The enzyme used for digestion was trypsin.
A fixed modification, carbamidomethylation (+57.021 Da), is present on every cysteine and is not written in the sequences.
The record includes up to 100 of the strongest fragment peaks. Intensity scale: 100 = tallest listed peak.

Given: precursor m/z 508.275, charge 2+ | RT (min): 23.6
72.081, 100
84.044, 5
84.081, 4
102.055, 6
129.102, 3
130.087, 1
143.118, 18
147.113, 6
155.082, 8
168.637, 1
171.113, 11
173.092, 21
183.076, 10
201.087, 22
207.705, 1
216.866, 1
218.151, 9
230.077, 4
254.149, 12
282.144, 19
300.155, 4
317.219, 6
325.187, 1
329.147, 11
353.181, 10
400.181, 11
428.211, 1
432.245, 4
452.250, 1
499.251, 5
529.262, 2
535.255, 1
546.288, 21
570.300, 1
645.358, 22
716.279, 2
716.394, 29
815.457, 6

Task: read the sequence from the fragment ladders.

The precursor has m/z 508.275 and charge 2+, which gives a neutral mass of 1014.535 Da.

We read the y series from the C-terminus, starting from water plus a proton (19.018):
y1 147.113: +128.095 = K
y2 218.151: +71.038 = A
y3 317.219: +99.068 = V
y4 432.245: +115.026 = D
y5 546.288: +114.043 = N
y6 645.358: +99.070 = V
y7 716.394: +71.036 = A
y8 815.457: +99.063 = V
Intact peptide (MH+) less the final y ion: 200.09 = a gap consistent with A + E

Start at 1.007 (a proton) and follow the b series from the N-terminus:
b2 201.087: +200.080 = a gap consistent with A + E
b3 300.155: +99.068 = V

From these steps alone: [200.080]VAVNDVAK.

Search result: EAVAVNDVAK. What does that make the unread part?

EA accounts for the 200.080 gap (calc. 200.080).
Its calculated mass is 1014.535 Da, and the precursor gives 1014.535.

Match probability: 99%
Fragment matches:
* 72.08 = imm V
* 84.04 = imm E-18
* 84.08 = imm K-17
* 102.06 = a1
* 129.10 = y1-18
* 130.09 = y1-17
* 143.12 = internal AV-28
* 147.11 = y1
* 171.11 = internal AV
* 173.09 = a2
* 183.08 = b2-18
* 201.09 = b2
* 218.15 = y2
* 230.08 = internal ND
* 282.14 = b3-18
* 300.16 = b3
* 317.22 = y3
* 329.15 = internal VND
* 353.18 = b4-18
* 400.18 = internal AVND
* 428.21 = internal VNDV
* 432.25 = y4
* 452.25 = b5-18
* 529.26 = y5-17
* 546.29 = y5
* 645.36 = y6
* 716.39 = y7
* 815.46 = y8